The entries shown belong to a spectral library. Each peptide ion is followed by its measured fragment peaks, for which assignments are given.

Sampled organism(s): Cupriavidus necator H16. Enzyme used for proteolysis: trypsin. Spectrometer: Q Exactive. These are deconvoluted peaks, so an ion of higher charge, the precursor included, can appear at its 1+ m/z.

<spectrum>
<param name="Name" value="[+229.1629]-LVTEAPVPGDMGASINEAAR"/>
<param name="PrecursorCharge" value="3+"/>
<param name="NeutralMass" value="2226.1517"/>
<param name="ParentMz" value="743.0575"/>
<peaks>
  <pt mz="102.0558" intensity="6" annotation="E immonium"/>
  <pt mz="104.0538" intensity="5" annotation="M immonium"/>
  <pt mz="110.0722" intensity="8"/>
  <pt mz="112.0877" intensity="4" annotation="R-NH3 immonium"/>
  <pt mz="115.0875" intensity="3"/>
  <pt mz="116.0714" intensity="5"/>
  <pt mz="120.0816" intensity="7"/>
  <pt mz="136.0764" intensity="15"/>
  <pt mz="141.1027" intensity="3" annotation="int. AP-CO"/>
  <pt mz="143.1187" intensity="5"/>
  <pt mz="144.0774" intensity="10"/>
  <pt mz="155.0822" intensity="15" annotation="int. PG"/>
  <pt mz="158.0931" intensity="6" annotation="y1-NH3"/>
  <pt mz="159.0924" intensity="4"/>
  <pt mz="167.0934" intensity="3"/>
  <pt mz="169.0979" intensity="4" annotation="int. AP"/>
  <pt mz="169.1344" intensity="17" annotation="int. PV-CO"/>
  <pt mz="171.0774" intensity="2"/>
  <pt mz="173.1294" intensity="3" annotation="int. VT-CO"/>
  <pt mz="173.1505" intensity="5"/>
  <pt mz="175.1199" intensity="31" annotation="y1"/>
  <pt mz="183.0885" intensity="3"/>
  <pt mz="186.1536" intensity="3"/>
  <pt mz="189.0705" intensity="2" annotation="int. MG"/>
  <pt mz="193.0981" intensity="5"/>
  <pt mz="197.1295" intensity="4" annotation="int. PV"/>
  <pt mz="198.1245" intensity="9"/>
  <pt mz="201.1243" intensity="3" annotation="int. VT"/>
  <pt mz="212.1041" intensity="2"/>
  <pt mz="216.0989" intensity="2" annotation="int. GAS"/>
  <pt mz="217.1345" intensity="3"/>
  <pt mz="229.1300" intensity="3" annotation="y2-NH3"/>
  <pt mz="230.1713" intensity="37" annotation="tag ion"/>
  <pt mz="243.1463" intensity="8"/>
  <pt mz="244.0939" intensity="5" annotation="int. NE"/>
  <pt mz="245.1296" intensity="2"/>
  <pt mz="246.1572" intensity="4" annotation="y2"/>
  <pt mz="270.1098" intensity="100" annotation="int. PGD"/>
  <pt mz="287.1355" intensity="3"/>
  <pt mz="300.1681" intensity="2" annotation="y3-NH3"/>
  <pt mz="301.2448" intensity="3"/>
  <pt mz="304.0976" intensity="2" annotation="int. GDM"/>
  <pt mz="315.1310" intensity="4" annotation="int. NEA"/>
  <pt mz="315.2608" intensity="10" annotation="a1"/>
  <pt mz="317.1942" intensity="13" annotation="y3"/>
  <pt mz="325.1518" intensity="10"/>
  <pt mz="327.1313" intensity="4"/>
  <pt mz="329.2400" intensity="6"/>
  <pt mz="343.2557" intensity="24" annotation="b1"/>
  <pt mz="373.1555" intensity="6"/>
  <pt mz="375.2003" intensity="3"/>
  <pt mz="376.2769" intensity="13"/>
  <pt mz="382.1734" intensity="3"/>
  <pt mz="401.1504" intensity="5" annotation="int. PGDM"/>
  <pt mz="414.3290" intensity="5" annotation="a2"/>
  <pt mz="442.3241" intensity="33" annotation="b2"/>
  <pt mz="446.2371" intensity="4" annotation="y4"/>
  <pt mz="458.1722" intensity="6" annotation="int. PGDMG"/>
  <pt mz="463.3088" intensity="10"/>
  <pt mz="501.2137" intensity="4"/>
  <pt mz="525.3613" intensity="8" annotation="b3-H2O"/>
  <pt mz="529.2097" intensity="3" annotation="int. PGDMGA"/>
  <pt mz="541.3931" intensity="7"/>
  <pt mz="543.2529" intensity="4" annotation="y5-NH3"/>
  <pt mz="543.3718" intensity="16" annotation="b3"/>
  <pt mz="560.2801" intensity="14" annotation="y5"/>
  <pt mz="576.3933" intensity="8"/>
  <pt mz="614.3721" intensity="2"/>
  <pt mz="635.7969" intensity="2" annotation="y13-H2O++"/>
  <pt mz="644.4186" intensity="13" annotation="a4"/>
  <pt mz="654.4038" intensity="14" annotation="b4-H2O"/>
  <pt mz="672.4143" intensity="82" annotation="b4"/>
  <pt mz="673.3638" intensity="10" annotation="y6"/>
  <pt mz="702.4567" intensity="4"/>
  <pt mz="715.4567" intensity="10"/>
  <pt mz="760.3953" intensity="31" annotation="y7"/>
  <pt mz="831.4322" intensity="16" annotation="y8"/>
  <pt mz="840.5039" intensity="26" annotation="b6"/>
  <pt mz="888.4541" intensity="56" annotation="y9"/>
  <pt mz="911.5789" intensity="13" annotation="a7"/>
  <pt mz="939.5721" intensity="40" annotation="b7"/>
  <pt mz="944.4229" intensity="7"/>
  <pt mz="1017.6014" intensity="4"/>
  <pt mz="1019.4942" intensity="29" annotation="y10"/>
  <pt mz="1082.5364" intensity="3"/>
  <pt mz="1088.6398" intensity="3"/>
  <pt mz="1134.5211" intensity="12" annotation="y11"/>
  <pt mz="1144.6934" intensity="2"/>
  <pt mz="1173.5273" intensity="2" annotation="y12-H2O"/>
  <pt mz="1191.5428" intensity="25" annotation="y12"/>
  <pt mz="1271.5748" intensity="3" annotation="y13-NH3"/>
  <pt mz="1288.5959" intensity="59" annotation="y13"/>
  <pt mz="1329.6888" intensity="6"/>
  <pt mz="1855.1379" intensity="5"/>
  <pt mz="1956.9586" intensity="3"/>
  <pt mz="2089.2512" intensity="3"/>
  <pt mz="2173.2993" intensity="4"/>
  <pt mz="2191.3047" intensity="2"/>
  <pt mz="2327.3596" intensity="3"/>
  <pt mz="2761.5300" intensity="6"/>
</peaks>
</spectrum>
P(correct): 99%